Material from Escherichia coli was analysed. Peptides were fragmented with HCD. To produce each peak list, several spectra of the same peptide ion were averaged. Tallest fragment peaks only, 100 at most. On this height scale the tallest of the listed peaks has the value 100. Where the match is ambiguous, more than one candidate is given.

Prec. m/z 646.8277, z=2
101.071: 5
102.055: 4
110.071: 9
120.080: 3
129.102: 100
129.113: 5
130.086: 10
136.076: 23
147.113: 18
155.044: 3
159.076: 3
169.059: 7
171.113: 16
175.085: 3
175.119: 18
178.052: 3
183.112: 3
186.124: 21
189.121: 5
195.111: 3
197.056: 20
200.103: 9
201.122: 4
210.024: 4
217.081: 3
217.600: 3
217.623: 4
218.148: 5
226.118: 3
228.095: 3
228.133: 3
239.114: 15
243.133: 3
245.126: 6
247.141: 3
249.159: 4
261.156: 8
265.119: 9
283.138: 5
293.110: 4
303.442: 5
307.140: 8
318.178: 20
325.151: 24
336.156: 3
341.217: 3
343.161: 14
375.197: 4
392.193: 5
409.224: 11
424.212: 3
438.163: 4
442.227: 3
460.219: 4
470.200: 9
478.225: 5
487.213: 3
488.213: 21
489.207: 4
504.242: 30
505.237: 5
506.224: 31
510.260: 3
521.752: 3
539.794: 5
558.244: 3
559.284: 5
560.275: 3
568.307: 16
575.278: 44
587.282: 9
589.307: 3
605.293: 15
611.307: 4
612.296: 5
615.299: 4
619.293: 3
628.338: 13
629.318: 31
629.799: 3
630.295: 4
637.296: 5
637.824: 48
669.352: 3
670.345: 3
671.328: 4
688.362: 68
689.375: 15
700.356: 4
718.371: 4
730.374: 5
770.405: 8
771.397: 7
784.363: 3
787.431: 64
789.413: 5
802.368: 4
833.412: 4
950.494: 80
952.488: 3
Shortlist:
1. (+42.01)-DGKYVLAGEGNK, highly likely, 95%
Modified residues: acetylation on the N-terminus; Molecular formula: C56H89N15O20; Calculated mass: 1291.6408 Da; Explained intensity: 68%; Cleavages seen: 10 of 11; Protein match: Enolase (eno, P0A6P9); Location: 255-266; Taxon: Escherichia coli; Stretches of unproven order: G8-E9
Fragment assignments: [(102.055, "E immonium"), (129.102, "y(1)-H2O"), (130.086, "y(1)-NH3"), (136.076, "Y immonium"), (147.113, "y(1)"), (186.124, "int. GK"), (197.056, "b(2)-H2O"), (261.156, "y(2)"), (318.178, "y(3)"), (325.151, "b(3)-H2O"), (341.217, "int. VLAG"), (343.161, "b(3)"), (478.225, "a(4)"), (487.213, "y(5)-NH3"), (488.213, "b(4)-H2O"), (504.242, "y(5)"), (505.237, "y(5) 13C"), (506.224, "b(4)"), (539.794, "y(10) 2+"), (568.307, "y(11) 2+"), (575.278, "y(6)"), (587.282, "b(5)-H2O"), (605.293, "b(5)"), (637.824, "prec-H2O 2+"), (670.345, "y(7)-H2O"), (688.362, "y(7)"), (689.375, "y(7) 13C"), (718.371, "b(6)"), (770.405, "y(8)-NH3"), (771.397, "b(7)-H2O"), (787.431, "y(8)"), (789.413, "b(7)"), (950.494, "y(9)")]